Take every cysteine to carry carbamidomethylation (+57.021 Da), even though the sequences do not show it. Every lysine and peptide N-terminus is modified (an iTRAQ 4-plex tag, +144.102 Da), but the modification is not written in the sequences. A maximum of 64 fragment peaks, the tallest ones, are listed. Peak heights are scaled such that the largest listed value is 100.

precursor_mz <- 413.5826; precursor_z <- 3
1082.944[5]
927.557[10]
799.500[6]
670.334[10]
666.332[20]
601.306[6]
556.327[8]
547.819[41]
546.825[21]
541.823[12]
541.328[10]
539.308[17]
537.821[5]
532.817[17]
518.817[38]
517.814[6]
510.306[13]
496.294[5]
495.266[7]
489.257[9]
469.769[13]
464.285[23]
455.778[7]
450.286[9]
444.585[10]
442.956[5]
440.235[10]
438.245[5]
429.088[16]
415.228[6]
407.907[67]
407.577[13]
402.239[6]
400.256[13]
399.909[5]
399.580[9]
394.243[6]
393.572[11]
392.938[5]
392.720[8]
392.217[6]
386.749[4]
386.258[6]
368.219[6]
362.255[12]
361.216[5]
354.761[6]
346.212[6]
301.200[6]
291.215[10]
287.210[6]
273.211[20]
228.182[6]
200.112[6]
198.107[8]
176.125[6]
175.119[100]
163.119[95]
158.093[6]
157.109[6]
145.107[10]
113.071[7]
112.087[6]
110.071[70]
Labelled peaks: imm. H 110.071 | imm. R-NH3 112.087 | y1-H2O+ 157.109 | y1-NH3+ 158.093 | y1+ 175.119 | y1+ 13C 176.125 | a1+ 273.211 | b2++ 287.210 | b4++ 400.256 | precursor-H2O+++ 407.577 | precursor-NH3+++ 407.907 | y3+ 440.235 | b5-NH3++ 455.778 | b5++ 464.285 | y6++ 469.769 | b6++ 532.817 | y5+ 666.332 | b4+ 799.500 | b5+ 927.557
Suggested sequence: RKPEQHR [probable, 95%]
Theoretical neutral mass: 1237.7247 Da; Precursor error: +1.0 ppm; Bond coverage: 5 of 6; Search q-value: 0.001; From protein: Ubiquitin carboxyl-terminal hydrolase 11 (USP11, P51784); Location: 507-513; Taxon: Homo sapiens

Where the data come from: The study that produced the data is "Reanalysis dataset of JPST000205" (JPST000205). Species of origin: Homo sapiens. Proteolysis: trypsin. Spectra were acquired on LTQ Orbitrap Velos.